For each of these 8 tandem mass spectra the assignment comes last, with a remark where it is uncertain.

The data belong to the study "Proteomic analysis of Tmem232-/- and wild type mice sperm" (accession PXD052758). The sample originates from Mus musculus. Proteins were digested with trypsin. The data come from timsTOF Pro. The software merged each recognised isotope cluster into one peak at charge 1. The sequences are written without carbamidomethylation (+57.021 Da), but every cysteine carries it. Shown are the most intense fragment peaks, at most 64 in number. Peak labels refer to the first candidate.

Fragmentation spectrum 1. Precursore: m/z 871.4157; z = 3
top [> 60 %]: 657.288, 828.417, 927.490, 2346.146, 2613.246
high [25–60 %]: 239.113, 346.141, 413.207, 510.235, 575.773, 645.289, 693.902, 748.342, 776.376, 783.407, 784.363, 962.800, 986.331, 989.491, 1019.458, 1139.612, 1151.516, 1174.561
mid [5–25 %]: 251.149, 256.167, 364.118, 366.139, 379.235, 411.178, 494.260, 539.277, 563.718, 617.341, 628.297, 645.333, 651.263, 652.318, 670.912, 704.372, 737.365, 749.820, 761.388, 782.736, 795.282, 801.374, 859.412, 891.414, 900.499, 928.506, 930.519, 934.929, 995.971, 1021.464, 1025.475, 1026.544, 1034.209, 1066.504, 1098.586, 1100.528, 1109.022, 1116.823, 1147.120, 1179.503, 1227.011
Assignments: 413.207 = y3, 628.297 = y5, 828.417 = y7, 927.490 = y8, 1026.544 = y9, 2346.146 = y20, 645.333 = b6, 776.376 = b7, 1019.458 = b9, 510.235 = b9++, 657.288 = b11++, 1100.528 = b19++, 934.929 = b16-NH3++, 239.113 = a2, 617.341 = a6, 379.235 = int(PPAL)
Possible identities: {"HEPPALMNEMYCLVVTVQSHEK": "90%"}
Precursor error: +0.8 ppm
Cleavages seen: 10 of 21

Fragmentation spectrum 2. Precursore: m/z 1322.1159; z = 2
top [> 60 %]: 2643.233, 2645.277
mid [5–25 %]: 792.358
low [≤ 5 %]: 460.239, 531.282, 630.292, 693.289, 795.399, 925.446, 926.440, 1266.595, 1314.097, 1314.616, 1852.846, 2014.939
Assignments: 795.399 = y6, 1266.595 = y11, 926.440 = y17++, 2014.939 = y18, 792.358 = b6, 2643.233 = p
Possible identities: {"WIDVDYPSSSINGGDIETYENIR": "60%"}

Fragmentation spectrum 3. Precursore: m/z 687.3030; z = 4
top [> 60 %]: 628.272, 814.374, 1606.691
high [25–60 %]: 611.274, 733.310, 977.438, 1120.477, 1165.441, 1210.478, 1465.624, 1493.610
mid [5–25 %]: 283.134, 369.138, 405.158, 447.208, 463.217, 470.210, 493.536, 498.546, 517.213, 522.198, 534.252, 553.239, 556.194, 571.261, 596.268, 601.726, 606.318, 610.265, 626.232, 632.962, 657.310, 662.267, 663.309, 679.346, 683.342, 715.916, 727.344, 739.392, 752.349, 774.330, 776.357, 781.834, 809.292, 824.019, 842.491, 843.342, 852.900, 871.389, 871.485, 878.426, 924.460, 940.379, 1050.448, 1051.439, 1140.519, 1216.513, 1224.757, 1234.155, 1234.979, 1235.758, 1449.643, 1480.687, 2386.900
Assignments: 470.210 = y3, 571.261 = y4, 628.272 = y5, 727.344 = y6, 814.374 = y7, 977.438 = y8, 1140.519 = y9, 611.274 = b5, 774.330 = b6, 1050.448 = b8, 1210.478 = b9, 1493.610 = b11, 498.546 = b11+++, 1606.691 = b12, 553.239 = y4-H2O, 610.265 = y5-H2O, 517.213 = b8-NH3++, 1051.439 = b16-NH3++, 1465.624 = a11
Possible identities: {"KNACHYFECPWLYYSVGTCYK": "99%"}
Precursor error: +0.5 ppm
Cleavages seen: 12 of 20

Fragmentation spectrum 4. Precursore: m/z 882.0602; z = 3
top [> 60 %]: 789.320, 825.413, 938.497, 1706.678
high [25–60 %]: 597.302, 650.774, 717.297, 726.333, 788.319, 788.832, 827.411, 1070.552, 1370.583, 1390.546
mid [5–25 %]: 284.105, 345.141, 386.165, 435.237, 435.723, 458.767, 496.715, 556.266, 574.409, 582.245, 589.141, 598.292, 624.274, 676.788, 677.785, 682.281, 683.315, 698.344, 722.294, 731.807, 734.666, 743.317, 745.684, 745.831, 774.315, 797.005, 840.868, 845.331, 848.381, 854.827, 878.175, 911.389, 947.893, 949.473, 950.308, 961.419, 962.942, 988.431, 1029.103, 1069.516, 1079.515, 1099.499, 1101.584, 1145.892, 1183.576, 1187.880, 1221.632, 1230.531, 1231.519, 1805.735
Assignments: 597.302 = y5, 825.413 = y7, 938.497 = y8, 1183.576 = y10, 698.344 = b5, 1230.531 = b11, 1390.546 = b12, 788.319 = b14++, 1706.678 = b15, 722.294 = b13-H2O++, 845.331 = b15-NH3++
Possible identities: {"YHFLHSSDGEGCANMLVEYSTAR": "90%"}
Precursor error: +4.0 ppm
Cleavages seen: 8 of 22

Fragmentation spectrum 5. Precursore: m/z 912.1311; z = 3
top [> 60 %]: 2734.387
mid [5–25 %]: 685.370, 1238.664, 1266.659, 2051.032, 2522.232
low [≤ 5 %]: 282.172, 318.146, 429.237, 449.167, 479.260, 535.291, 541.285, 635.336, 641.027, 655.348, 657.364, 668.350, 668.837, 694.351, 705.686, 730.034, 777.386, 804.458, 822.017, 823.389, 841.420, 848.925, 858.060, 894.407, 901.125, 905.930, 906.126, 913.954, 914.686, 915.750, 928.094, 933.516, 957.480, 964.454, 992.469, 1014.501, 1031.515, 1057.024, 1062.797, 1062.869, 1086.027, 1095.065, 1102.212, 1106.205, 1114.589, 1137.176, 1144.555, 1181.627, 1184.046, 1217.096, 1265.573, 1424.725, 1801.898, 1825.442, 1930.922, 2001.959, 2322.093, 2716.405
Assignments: 804.458 = y7, 933.516 = y8, 1181.627 = y10, 1144.555 = y20++, 2522.232 = y22, 841.420 = y22+++, 685.370 = b6, 1266.659 = b11, 1424.725 = b13, 777.386 = b14++, 1801.898 = b16, 1930.922 = b17, 668.350 = b12-H2O++, 1057.024 = b19-H2O++, 1238.664 = a11, 906.126 = p-H2O+++, 2734.387 = p
Possible identities: {"VLSFTHPISFHSAETFESLLACLK": "90%"}
Precursor error: -4.4 ppm
Cleavages seen: 8 of 23

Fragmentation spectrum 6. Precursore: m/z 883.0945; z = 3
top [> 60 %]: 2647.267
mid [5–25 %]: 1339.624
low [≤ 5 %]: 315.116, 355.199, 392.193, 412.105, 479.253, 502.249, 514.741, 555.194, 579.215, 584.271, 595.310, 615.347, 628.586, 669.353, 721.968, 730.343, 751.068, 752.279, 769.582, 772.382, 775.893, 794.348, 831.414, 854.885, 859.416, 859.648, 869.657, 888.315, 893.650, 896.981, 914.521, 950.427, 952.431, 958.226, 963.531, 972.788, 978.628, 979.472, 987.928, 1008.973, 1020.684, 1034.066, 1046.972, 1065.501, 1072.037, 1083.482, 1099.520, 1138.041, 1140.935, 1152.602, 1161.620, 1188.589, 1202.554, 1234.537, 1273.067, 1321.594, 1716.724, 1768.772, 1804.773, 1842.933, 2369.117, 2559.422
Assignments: 502.249 = y4, 615.347 = y5, 914.521 = y8, 1339.624 = b10, 1138.041 = b18++, 1202.554 = b19++, 355.199 = y3-H2O, 2369.117 = y19-H2O, 1321.594 = b10-H2O, 1716.724 = b13-NH3, 2647.267 = p
Possible identities: {"IFDREEYEKECSFSLVLEEPK": "90%"}
Precursor error: +3.5 ppm
Cleavages seen: 6 of 20

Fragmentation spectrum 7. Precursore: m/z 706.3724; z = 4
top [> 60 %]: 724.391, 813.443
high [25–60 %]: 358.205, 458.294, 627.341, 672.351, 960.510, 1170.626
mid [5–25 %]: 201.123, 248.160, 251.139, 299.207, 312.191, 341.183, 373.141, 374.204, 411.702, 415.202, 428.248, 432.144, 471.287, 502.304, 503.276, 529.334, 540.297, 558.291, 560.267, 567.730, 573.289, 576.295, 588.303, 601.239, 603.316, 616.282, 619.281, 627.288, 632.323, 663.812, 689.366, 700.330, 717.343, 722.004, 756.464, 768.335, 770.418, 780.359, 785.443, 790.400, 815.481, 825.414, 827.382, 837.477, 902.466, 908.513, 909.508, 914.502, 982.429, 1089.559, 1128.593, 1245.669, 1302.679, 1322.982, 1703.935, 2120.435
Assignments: 248.160 = y2, 458.294 = y4, 529.334 = y5, 756.464 = y7, 573.289 = b5, 672.351 = b6, 785.443 = b7
Possible identities: {"SKDIEVLEGKPIYVDCYGNLAPLTK": "90%"}
Precursor error: +1.2 ppm
Cleavages seen: 7 of 24

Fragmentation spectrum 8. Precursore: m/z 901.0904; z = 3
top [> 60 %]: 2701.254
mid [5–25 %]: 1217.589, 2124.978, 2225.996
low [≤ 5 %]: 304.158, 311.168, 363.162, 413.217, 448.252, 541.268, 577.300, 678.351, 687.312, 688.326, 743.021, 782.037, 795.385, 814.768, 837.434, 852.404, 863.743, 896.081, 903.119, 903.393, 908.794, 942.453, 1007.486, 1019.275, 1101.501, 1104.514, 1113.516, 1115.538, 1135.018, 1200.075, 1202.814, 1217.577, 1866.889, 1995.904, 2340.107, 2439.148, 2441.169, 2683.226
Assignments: 304.158 = y2, 1217.589 = y10, 852.404 = y14++, 1866.889 = y15, 1995.904 = y16, 2124.978 = y17, 2225.996 = y18, 1113.516 = y18++, 363.162 = b4, 577.300 = b6, 1135.018 = b20++, 1104.514 = y18-H2O++, 688.326 = b7-H2O
Possible identities: {"GGFTLTEEYDDKQPLTSKEEEER": "90%"}
Precursor error: +3.4 ppm
Cleavages seen: 9 of 22